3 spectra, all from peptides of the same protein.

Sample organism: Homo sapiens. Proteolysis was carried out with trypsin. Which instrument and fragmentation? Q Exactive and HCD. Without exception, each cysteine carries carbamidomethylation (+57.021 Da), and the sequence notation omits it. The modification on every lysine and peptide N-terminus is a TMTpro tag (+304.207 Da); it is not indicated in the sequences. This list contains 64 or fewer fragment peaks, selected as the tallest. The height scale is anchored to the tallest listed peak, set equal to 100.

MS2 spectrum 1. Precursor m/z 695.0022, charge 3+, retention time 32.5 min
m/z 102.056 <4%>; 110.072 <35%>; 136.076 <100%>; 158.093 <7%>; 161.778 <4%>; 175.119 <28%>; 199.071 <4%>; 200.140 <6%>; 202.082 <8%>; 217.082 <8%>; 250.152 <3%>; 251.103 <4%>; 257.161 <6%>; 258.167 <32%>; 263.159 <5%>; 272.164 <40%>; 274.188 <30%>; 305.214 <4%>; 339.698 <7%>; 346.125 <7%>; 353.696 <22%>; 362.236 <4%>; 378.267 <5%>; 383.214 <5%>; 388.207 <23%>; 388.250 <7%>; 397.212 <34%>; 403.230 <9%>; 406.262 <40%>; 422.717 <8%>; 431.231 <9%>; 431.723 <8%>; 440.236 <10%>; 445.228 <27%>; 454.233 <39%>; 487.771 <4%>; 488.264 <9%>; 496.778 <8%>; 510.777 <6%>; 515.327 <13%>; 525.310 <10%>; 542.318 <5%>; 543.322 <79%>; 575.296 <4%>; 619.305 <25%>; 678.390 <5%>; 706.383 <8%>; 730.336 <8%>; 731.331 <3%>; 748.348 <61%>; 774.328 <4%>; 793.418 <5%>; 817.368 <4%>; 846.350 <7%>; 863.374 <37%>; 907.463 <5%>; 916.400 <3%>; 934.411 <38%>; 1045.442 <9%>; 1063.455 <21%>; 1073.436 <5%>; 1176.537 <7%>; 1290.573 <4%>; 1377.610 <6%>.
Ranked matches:
  THYSNIEAN[Deamidated]ESEEVR (confidence 99%)
Peak annotations:
ion	m/z
imm E	102.056
imm H	110.072
imm Y	136.076
y1-NH3	158.093
y1	175.119
internal ES-H2O	199.071
internal SN	202.082
internal ES	217.082
internal YS	251.103
y2-NH3	257.161
b2-H2O++	263.159
b2++	272.164
y2	274.188
whole tag	305.214
internal ESE	346.125
b3++	353.696
a1	378.267
b4-H2O++	388.207
b4++	397.212
y3	403.230
b1	406.262
b5-H2O++	445.228
b5++	454.233
b6++	510.777
a2	515.327
b2-H2O	525.310
b2	543.322
b7++	575.296
y5	619.305
a3	678.390
b3	706.383
y6-H2O	730.336
y6	748.348
b4	793.418
y7-NH3	846.350
y7	863.374
b5	907.463
y8-H2O	916.400
y8	934.411
y9-H2O	1045.442
y9	1063.455
y10	1176.537
y11	1290.573
y12	1377.610

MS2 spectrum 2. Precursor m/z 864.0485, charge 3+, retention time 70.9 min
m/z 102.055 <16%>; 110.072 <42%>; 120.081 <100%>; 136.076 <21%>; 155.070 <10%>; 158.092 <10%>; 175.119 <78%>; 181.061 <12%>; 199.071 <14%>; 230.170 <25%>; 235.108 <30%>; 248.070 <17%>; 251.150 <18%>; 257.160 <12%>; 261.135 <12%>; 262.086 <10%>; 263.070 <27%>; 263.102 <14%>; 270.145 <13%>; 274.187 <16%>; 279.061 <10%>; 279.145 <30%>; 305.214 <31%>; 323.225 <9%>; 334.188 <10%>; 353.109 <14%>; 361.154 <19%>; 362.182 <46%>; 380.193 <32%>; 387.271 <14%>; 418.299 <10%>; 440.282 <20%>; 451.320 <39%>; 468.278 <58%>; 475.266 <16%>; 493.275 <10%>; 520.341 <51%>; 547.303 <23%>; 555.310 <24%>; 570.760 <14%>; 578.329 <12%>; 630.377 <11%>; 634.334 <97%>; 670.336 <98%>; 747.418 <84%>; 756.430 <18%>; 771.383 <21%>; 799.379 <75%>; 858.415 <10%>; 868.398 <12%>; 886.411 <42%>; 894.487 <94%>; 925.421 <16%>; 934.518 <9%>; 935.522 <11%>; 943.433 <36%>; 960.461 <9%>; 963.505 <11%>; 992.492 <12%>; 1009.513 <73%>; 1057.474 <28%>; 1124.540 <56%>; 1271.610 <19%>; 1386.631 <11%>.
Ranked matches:
  YSDESGNM[Oxidation]DFDN[Deamidated]FISCLVR (confidence 99%)
Peak annotations:
ion	m/z
imm E	102.055
imm F	120.081
imm Y	136.076
y1-NH3	158.092
y1	175.119
internal DF-CO	235.108
internal SC	248.070
y2-NH3	257.160
internal NM[Oxidation]	262.086
internal M[Oxidation]D	263.070
internal DF	263.102
y2	274.187
whole tag	305.214
internal ISC	361.154
y3	387.271
a1	440.282
b1	468.278
y4	547.303
b2	555.310
y5	634.334
b3	670.336
y6	747.418
a4	771.383
b4	799.379
a5	858.415
b5-H2O	868.398
b5	886.411
y7	894.487
b6-H2O	925.421
b6	943.433
y8-NH3	992.492
y8	1009.513
b7	1057.474
y9	1124.540
y10	1271.610
y11	1386.631

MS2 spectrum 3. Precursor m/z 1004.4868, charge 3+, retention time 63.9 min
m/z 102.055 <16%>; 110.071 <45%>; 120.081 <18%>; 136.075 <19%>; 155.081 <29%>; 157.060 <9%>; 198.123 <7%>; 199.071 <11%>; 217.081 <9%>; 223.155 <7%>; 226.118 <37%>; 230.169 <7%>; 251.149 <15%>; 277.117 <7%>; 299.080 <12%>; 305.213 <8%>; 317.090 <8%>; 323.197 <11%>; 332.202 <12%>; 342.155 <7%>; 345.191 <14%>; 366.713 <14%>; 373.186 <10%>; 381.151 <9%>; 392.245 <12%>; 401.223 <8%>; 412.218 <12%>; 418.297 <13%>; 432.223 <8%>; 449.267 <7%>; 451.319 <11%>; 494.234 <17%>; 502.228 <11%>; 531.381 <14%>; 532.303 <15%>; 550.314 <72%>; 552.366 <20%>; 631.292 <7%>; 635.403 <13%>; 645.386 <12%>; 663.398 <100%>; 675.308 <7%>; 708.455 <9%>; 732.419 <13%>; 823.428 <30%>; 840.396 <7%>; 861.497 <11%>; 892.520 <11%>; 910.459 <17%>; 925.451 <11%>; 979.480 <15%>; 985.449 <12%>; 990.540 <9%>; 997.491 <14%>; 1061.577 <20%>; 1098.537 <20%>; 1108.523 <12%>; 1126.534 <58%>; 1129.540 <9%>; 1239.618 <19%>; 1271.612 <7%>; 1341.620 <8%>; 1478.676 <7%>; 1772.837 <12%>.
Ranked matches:
  SGTICSSELPGAFEAAGFHLNEHLY (confidence 99%)
Peak annotations:
ion	m/z
imm E	102.055
imm H	110.071
imm F	120.081
imm Y	136.075
internal PG	155.081
internal SE-H2O	199.071
internal SE	217.081
internal HL-CO	223.155
internal PGA	226.118
internal HL	251.149
internal FE	277.117
whole tag	305.213
internal GFH	342.155
internal PGAF	373.186
internal NEH	381.151
b1	392.245
y3	432.223
b2	449.267
internal HLNE	494.234
internal PGAFE	502.228
b3-H2O	532.303
b3	550.314
a4	635.403
b4-H2O	645.386
b4	663.398
y5	675.308
b5	823.428
b6	910.459
y7	925.451
b7-H2O	979.480
b7	997.491
a8	1098.537
b8-H2O	1108.523
b8	1126.534
y9	1129.540
b9	1239.618
y11	1271.612
y16	1772.837

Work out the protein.
Calpain small subunit 1 (CAPNS1, P04632).

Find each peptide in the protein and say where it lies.
THYSNIEANESEEVR (85-99), SGTICSSELPGAFEAAGFHLNEHLY (186-210), YSDESGNMDFDNFISCLVR (217-235).

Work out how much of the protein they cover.
Residues covered: 59; residues in the protein: 268; coverage: 22%.